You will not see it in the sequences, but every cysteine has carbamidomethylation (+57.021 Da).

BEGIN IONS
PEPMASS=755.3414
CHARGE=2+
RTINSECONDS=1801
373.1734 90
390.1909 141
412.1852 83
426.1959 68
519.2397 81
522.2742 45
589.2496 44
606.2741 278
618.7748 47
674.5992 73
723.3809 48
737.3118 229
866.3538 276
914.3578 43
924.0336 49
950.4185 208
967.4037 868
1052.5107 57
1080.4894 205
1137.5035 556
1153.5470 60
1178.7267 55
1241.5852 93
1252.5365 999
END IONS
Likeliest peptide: SAVDGLTEMSENEK (0.99)
Mods: none | Chemical formula: C60H100N16O27S | Matched intensity: 79% | Backbone bonds with an ion: 8 of 13 | Measured neutral mass: 1508.668 Da
Peak identities: b4 = 373.1734; b5-18 = 412.1852; y4 = 519.2397; y5-17 = 589.2496; y5 = 606.2741; y6 = 737.3118; y7 = 866.3538; y8 = 967.4037; y9 = 1080.4894; y10 = 1137.5035; y11 = 1252.5365

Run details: Organism(s): Arabidopsis thaliana. Conditions of this sample: strain: Col-0; time: 2.5 weeks growth; medium: soil, 16 hour photoperiod. Digestion protease: trypsin. The data come from Q Exactive.